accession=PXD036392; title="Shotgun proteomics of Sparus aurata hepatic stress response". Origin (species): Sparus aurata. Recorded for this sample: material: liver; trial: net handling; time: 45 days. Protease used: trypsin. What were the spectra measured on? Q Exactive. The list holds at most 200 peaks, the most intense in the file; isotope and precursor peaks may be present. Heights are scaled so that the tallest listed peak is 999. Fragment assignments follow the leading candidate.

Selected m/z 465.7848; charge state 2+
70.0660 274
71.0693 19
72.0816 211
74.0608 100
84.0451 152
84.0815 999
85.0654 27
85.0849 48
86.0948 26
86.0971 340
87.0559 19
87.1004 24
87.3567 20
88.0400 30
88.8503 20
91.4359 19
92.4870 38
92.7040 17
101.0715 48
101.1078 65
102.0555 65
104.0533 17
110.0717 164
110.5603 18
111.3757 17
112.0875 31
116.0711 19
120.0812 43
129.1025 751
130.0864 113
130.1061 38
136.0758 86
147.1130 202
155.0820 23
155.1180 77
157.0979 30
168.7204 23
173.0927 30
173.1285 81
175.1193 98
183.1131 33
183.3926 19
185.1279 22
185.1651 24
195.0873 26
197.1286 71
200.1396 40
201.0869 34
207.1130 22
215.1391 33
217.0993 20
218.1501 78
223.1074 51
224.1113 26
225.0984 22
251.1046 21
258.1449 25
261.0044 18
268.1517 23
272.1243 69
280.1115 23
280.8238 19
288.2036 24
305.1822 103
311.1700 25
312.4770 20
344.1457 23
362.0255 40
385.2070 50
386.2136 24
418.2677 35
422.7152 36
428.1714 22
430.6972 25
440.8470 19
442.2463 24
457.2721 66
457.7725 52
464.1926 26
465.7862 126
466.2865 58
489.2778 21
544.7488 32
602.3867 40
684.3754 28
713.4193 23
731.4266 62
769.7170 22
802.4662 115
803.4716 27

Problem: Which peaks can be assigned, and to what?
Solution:
84.05	imm(E-H2O)
84.08	imm(K-NH3)
85.08	imm(K-NH3) iso1
86.10	imm(L/I)
87.10	imm(L/I) iso1
101.11	a1
102.06	imm(E)
129.10	y1-H2O
130.09	y1-NH3
130.11	y1-H2O iso1
147.11	y1
183.11	b2-NH3
200.14	b2
218.15	y2
272.12	AEA internal
305.18	y3
311.17	b3-H2O
385.21	AEAI internal
386.21	AEAI internal iso1
418.27	y4
457.27	p-NH3++
457.77	p-NH3++ iso1
465.79	p++
466.29	p++ iso1
602.39	y6
713.42	b7
731.43	y7
802.47	y8
803.47	y8 iso1

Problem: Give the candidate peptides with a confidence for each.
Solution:
1) KAEAIISAK (0.99)

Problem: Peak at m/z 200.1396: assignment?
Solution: m/z 200.1396 represents b2, namely the first 2 residues (KA), charge 1+.

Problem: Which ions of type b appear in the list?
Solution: b2 and b7.

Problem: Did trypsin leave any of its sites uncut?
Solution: Cleavage was missed after K1, for a total of 1.

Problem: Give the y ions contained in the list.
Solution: y1, y2, y3, y4, y6, y7 and y8.